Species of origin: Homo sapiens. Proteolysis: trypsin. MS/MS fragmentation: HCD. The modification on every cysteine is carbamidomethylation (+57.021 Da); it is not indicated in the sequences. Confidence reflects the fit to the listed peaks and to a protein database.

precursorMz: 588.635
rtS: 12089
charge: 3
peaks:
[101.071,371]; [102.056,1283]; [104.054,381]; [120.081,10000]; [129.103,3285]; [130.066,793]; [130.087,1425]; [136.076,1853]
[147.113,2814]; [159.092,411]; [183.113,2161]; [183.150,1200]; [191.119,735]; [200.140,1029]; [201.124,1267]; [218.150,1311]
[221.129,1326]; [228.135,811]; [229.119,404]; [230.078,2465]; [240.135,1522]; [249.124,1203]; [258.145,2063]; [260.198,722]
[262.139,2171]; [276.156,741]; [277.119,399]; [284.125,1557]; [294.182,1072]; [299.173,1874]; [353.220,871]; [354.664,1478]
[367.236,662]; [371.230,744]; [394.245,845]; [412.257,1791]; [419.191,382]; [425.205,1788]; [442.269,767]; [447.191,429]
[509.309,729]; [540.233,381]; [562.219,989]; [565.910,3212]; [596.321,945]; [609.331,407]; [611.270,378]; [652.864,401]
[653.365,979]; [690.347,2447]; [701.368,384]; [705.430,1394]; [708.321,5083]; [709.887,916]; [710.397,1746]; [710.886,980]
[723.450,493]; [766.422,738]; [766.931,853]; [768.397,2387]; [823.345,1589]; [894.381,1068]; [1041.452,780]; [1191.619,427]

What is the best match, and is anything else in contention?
{"QGLLPLTFADPADYN(+0.98)K": "near certain, 99%"}

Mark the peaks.
101.071 = a1, 120.081 = immonium F, 129.103 = y1-H2O, 130.087 = y1-NH3, 136.076 = immonium Y, 147.113 = y1, 221.129 = int TF-CO, 249.124 = int TF, 262.139 = y2, 284.125 = int ADP, 299.173 = b3, 354.664 = y6²⁺, 394.245 = b4-H2O, 412.257 = b4, 425.205 = y3, 447.191 = int PADY, 509.309 = b5, 540.233 = y4, 562.219 = int PADYN(+0.98), 611.270 = y5, 705.430 = b7-H2O, 708.321 = y6, 723.450 = b7, 823.345 = y7, 894.381 = y8, 1041.452 = y9

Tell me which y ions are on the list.
y1, y2, y3, y4, y5, y6, y7, y8 and y9.